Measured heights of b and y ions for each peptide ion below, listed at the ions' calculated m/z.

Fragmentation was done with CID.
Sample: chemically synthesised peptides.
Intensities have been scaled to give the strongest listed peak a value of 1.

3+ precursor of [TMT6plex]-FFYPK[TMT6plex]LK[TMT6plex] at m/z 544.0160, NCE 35
<peaks>
188.6415, int 0.05 [y(1)^2]
376.2757, int 0.33 [y(1)]
377.2386, int 0.34 [b(1)]
423.8125, int 0.03 [y(3)^2]
472.3389, int 0.84 [y(4)^2]
489.3598, int 0.19 [y(2)]
524.3070, int 0.33 [b(2)]
553.8705, int 0.25 [y(5)^2]
571.3442, int 0.17 [b(5)^2]
627.4047, int 0.52 [y(6)^2]
627.8862, int 1.00 [b(6)^2]
687.3704, int 0.37 [b(3)]
846.6177, int 0.03 [y(3)]
943.6705, int 0.19 [y(4)]
1106.7338, int 0.02 [y(5)]
</peaks>

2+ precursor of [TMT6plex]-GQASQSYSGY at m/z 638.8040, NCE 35
<peaks>
182.0812, int 0.04 [y(1)]
239.1026, int 0.13 [y(2)]
287.1917, int 0.03 [b(1)]
326.1347, int 0.54 [y(3)]
415.2502, int 0.07 [b(2)]
486.2874, int 0.13 [b(3)]
489.1980, int 0.18 [y(4)]
573.3194, int 0.21 [b(4)]
576.2300, int 0.30 [y(5)]
701.3780, int 0.33 [b(5)]
704.2886, int 0.07 [y(6)]
788.4100, int 0.25 [b(6)]
791.3206, int 0.12 [y(7)]
862.3577, int 0.06 [y(8)]
951.4733, int 1.00 [b(7)]
1038.5054, int 0.25 [b(8)]
1095.5269, int 0.16 [b(9)]
</peaks>

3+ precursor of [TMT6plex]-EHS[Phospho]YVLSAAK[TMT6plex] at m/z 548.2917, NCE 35
<peaks>
248.6395, int 0.02 [b(2)^2]
303.1946, int 0.01 [y(4)^2]
359.2128, int 0.06 [b(1)]
376.2757, int 0.35 [y(1)]
409.2709, int 0.01 [y(6)^2]
413.6703, int 0.03 [b(4)^2]
447.3128, int 0.67 [y(2)]
463.2046, int 0.39 [b(5)^2]
490.8026, int 0.02 [y(7)^2]
496.2717, int 0.04 [b(2)]
518.3500, int 0.34 [y(3)]
519.7466, int 1.00 [b(6)^2]
563.2626, int 0.12 [b(7)^2]
598.7811, int 0.19 [b(8)^2]
605.3820, int 0.43 [y(4)]
634.2997, int 0.39 [b(9)^2]
642.8312, int 0.02 [y(9)^2]
718.4661, int 0.22 [y(5)]
925.4018, int 0.08 [b(5)]
</peaks>

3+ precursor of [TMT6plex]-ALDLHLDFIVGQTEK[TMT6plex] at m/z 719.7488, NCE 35
<peaks>
376.2757, int 0.18 [y(1)]
390.2343, int 0.02 [b(5)^2]
414.2914, int 0.01 [b(2)]
445.7609, int 0.03 [y(6)^2]
446.7763, int 0.07 [b(6)^2]
502.3029, int 0.03 [y(7)^2]
504.2898, int 0.18 [b(7)^2]
505.3183, int 0.15 [y(2)]
529.3184, int 0.15 [b(3)]
575.8371, int 0.02 [y(8)^2]
577.8240, int 0.54 [b(8)^2]
606.3660, int 0.18 [y(3)]
633.3506, int 0.02 [y(9)^2]
634.3660, int 0.39 [b(9)^2]
642.4024, int 0.07 [b(4)]
683.9003, int 1.00 [b(10)^2]
689.8926, int 0.18 [y(10)^2]
712.4109, int 0.02 [b(11)^2]
734.4246, int 0.08 [y(4)]
758.4221, int 0.02 [y(11)^2]
776.4402, int 0.23 [b(12)^2]
779.4613, int 0.06 [b(5)]
791.4460, int 0.39 [y(5)]
814.9641, int 0.07 [y(12)^2]
826.9641, int 0.15 [b(13)^2]
872.4776, int 0.04 [y(13)^2]
890.5145, int 0.23 [y(6)]
891.4854, int 0.20 [b(14)^2]
892.5453, int 0.09 [b(6)]
1003.5985, int 0.04 [y(7)]
1007.5723, int 0.02 [b(7)]
1150.6670, int 0.02 [y(8)]
1265.6938, int 0.02 [y(9)]
1267.7247, int 0.02 [b(9)]
</peaks>

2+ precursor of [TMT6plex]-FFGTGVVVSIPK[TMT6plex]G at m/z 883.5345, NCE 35
<peaks>
377.2386, int 0.10 [b(1)]
433.2972, int 0.04 [y(2)]
524.3070, int 0.08 [b(2)]
530.3500, int 1.00 [y(3)]
581.3285, int 0.06 [b(3)]
643.4340, int 0.11 [y(4)]
682.3762, int 0.10 [b(4)]
695.4188, int 0.02 [y(12)^2]
730.4661, int 0.29 [y(5)]
739.3976, int 0.14 [b(5)]
829.5345, int 0.22 [y(6)]
838.4661, int 0.35 [b(6)]
846.0184, int 0.26 [b(12)^2]
928.6029, int 0.21 [y(7)]
937.5345, int 0.30 [b(7)]
1027.6713, int 0.04 [y(8)]
1036.6029, int 0.30 [b(8)]
1084.6927, int 0.08 [y(9)]
1123.6349, int 0.20 [b(9)]
1185.7405, int 0.03 [y(10)]
1236.7190, int 0.09 [b(10)]
1242.7620, int 0.08 [y(11)]
1389.8303, int 0.07 [y(12)]
</peaks>

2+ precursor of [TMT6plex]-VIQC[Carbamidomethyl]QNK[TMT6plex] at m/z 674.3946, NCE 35
<peaks>
329.2386, int 0.52 [b(1)]
376.2757, int 0.23 [y(1)]
389.7076, int 0.02 [y(4)^2]
442.3227, int 0.34 [b(2)]
490.3187, int 0.25 [y(2)]
510.2789, int 0.04 [y(6)^2]
570.3813, int 0.25 [b(3)]
618.3773, int 0.16 [y(3)]
730.4119, int 0.16 [b(4)]
778.4079, int 0.36 [y(4)]
858.4705, int 0.14 [b(5)]
906.4665, int 0.72 [y(5)]
972.5134, int 0.18 [b(6)]
1019.5505, int 1.00 [y(6)]
</peaks>

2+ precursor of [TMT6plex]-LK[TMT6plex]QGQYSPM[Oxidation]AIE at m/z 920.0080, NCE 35
<peaks>
576.2698, int 0.08 [y(5)]
588.8607, int 0.04 [b(6)^2]
632.3767, int 0.14 [b(7)^2]
680.9031, int 0.16 [b(8)^2]
700.5121, int 0.04 [b(2)]
754.4208, int 0.27 [b(9)^2]
789.9393, int 0.71 [b(10)^2]
828.5707, int 0.18 [b(3)]
846.4814, int 1.00 [b(11)^2]
885.5922, int 0.02 [b(4)]
1013.6508, int 0.08 [b(5)]
1176.7141, int 0.12 [b(6)]
1263.7461, int 0.29 [b(7)]
</peaks>

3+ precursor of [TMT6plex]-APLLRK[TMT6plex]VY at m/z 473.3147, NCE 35
<peaks>
182.0812, int 0.08 [y(1)]
281.1496, int 0.06 [y(2)]
301.2073, int 0.43 [b(1)]
390.7683, int 0.34 [b(5)^2]
398.2601, int 0.16 [b(2)]
454.3000, int 0.15 [y(5)^2]
510.8420, int 0.05 [y(6)^2]
511.3441, int 0.81 [b(3)]
559.3684, int 1.00 [y(7)^2]
569.3973, int 0.01 [b(6)^2]
618.9315, int 0.02 [b(7)^2]
624.4282, int 0.29 [b(4)]
638.4075, int 0.40 [y(3)]
780.5293, int 0.02 [b(5)]
</peaks>

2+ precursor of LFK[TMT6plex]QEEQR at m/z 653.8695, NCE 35
<peaks>
303.1775, int 0.76 [y(2)]
432.2201, int 0.27 [y(3)]
438.2631, int 0.01 [b(5)^2]
502.7843, int 0.02 [b(6)^2]
523.7932, int 0.32 [y(6)^2]
561.2627, int 0.07 [y(4)]
566.8137, int 0.09 [b(7)^2]
597.3275, int 0.23 [y(7)^2]
618.4177, int 0.25 [b(3)]
689.3213, int 0.07 [y(5)]
746.4763, int 0.09 [b(4)]
875.5188, int 0.44 [b(5)]
1004.5614, int 1.00 [b(6)]
1046.5792, int 0.05 [y(6)]
1132.6200, int 0.24 [b(7)]
</peaks>

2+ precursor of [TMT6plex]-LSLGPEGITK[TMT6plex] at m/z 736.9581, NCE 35
<peaks>
343.2543, int 0.32 [b(1)]
376.2757, int 0.21 [y(1)]
430.2863, int 0.52 [b(2)]
437.2658, int 0.02 [y(6)^2]
465.7765, int 0.01 [y(7)^2]
477.3234, int 0.39 [y(2)]
543.3704, int 0.40 [b(3)]
590.4075, int 0.07 [y(3)]
600.3918, int 0.52 [b(4)]
647.4290, int 0.60 [y(4)]
697.4446, int 0.02 [b(5)]
776.4716, int 0.05 [y(5)]
826.4872, int 0.37 [b(6)]
873.5243, int 0.60 [y(6)]
883.5087, int 0.14 [b(7)]
930.5458, int 1.00 [y(7)]
996.5927, int 0.21 [b(8)]
1043.6299, int 0.29 [y(8)]
1097.6404, int 0.11 [b(9)]
1130.6619, int 0.56 [y(9)]
</peaks>

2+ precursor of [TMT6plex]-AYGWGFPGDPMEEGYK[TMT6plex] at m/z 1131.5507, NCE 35
<peaks>
376.2757, int 0.18 [y(1)]
464.2707, int 0.04 [b(2)]
521.2921, int 0.05 [b(3)]
539.3391, int 0.03 [y(2)]
596.3605, int 0.08 [y(3)]
627.7973, int 0.02 [y(9)^2]
676.3237, int 0.02 [y(10)^2]
707.3714, int 0.09 [b(4)]
725.4031, int 0.08 [y(4)]
749.8579, int 0.01 [y(11)^2]
764.3929, int 0.15 [b(5)]
854.4457, int 0.05 [y(5)]
871.4083, int 0.36 [y(13)^2]
899.9190, int 0.01 [y(14)^2]
911.4613, int 0.33 [b(6)]
981.4507, int 0.02 [y(15)^2]
985.4862, int 0.04 [y(6)]
1008.5141, int 0.02 [b(7)]
1065.5355, int 0.05 [b(8)]
1082.5389, int 1.00 [y(7)]
1180.5625, int 0.67 [b(9)]
1197.5659, int 0.02 [y(8)]
1254.5874, int 0.03 [y(9)]
1277.6152, int 0.01 [b(10)]
1351.6401, int 0.29 [y(10)]
1498.7085, int 0.04 [y(11)]
1537.6984, int 0.03 [b(12)]
1555.7300, int 0.07 [y(12)]
1666.7410, int 0.02 [b(13)]
1741.8093, int 0.01 [y(13)]
1798.8308, int 0.02 [y(14)]
1886.8257, int 0.03 [b(15)]
1961.8942, int 0.01 [y(15)]
</peaks>

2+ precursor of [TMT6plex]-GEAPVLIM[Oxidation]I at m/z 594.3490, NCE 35
<peaks>
279.1373, int 0.47 [y(2)]
392.2214, int 0.23 [y(3)]
487.2714, int 0.09 [b(3)]
505.3054, int 0.17 [y(4)]
683.3926, int 0.36 [b(5)]
701.4266, int 0.06 [y(6)]
796.4766, int 0.49 [b(6)]
909.5607, int 1.00 [b(7)]
1056.5961, int 0.02 [b(8)]
</peaks>